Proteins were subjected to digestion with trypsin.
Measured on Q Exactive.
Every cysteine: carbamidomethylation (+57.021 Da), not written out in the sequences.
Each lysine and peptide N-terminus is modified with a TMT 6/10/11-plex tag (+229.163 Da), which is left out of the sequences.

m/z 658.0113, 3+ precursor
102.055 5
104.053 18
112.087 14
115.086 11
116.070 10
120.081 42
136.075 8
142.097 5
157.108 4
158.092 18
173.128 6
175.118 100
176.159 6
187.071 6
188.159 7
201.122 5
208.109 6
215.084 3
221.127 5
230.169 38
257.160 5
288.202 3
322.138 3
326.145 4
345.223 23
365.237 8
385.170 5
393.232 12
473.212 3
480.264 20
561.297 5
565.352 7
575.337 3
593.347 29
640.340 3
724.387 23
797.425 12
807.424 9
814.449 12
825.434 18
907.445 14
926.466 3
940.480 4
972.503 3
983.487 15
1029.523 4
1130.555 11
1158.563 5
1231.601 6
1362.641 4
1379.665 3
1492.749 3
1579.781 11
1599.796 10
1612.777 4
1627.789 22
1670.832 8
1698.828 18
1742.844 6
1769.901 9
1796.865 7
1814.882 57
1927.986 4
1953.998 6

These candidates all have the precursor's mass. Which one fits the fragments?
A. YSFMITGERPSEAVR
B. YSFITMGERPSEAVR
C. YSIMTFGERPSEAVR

C, that is, YSIMTFGERPSEAVR. Looking at matched b and y ions, we get 13 for A, 13 for B and 17 for C.

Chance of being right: 99%
Assignments:
102.055	immonium E
104.053	immonium M
112.087	immonium R-NH3
120.081	immonium F
136.075	immonium Y
157.108	y1-H2O
158.092	y1-NH3
173.128	internal SI-CO
175.118	y1
187.071	internal GE
201.122	internal SI
230.169	tag ion
257.160	y2-NH3
345.223	y3
365.237	a1
385.170	internal PSEA
393.232	b1
480.264	b2
561.297	y5
565.352	a3
575.337	b3-H2O
593.347	b3
640.340	y6-H2O
724.387	b4
797.425	y7-NH3
807.424	b5-H2O
814.449	y7
825.434	b5
926.466	y8-NH3
972.503	b6
983.487	y9-NH3
1029.523	b7
1130.555	y10-NH3
1158.563	b8
1231.601	y11-NH3
1362.641	y12-NH3
1379.665	y12
1492.749	y13
1579.781	y14
1599.796	a12
1627.789	b12
1670.832	a13
1698.828	b13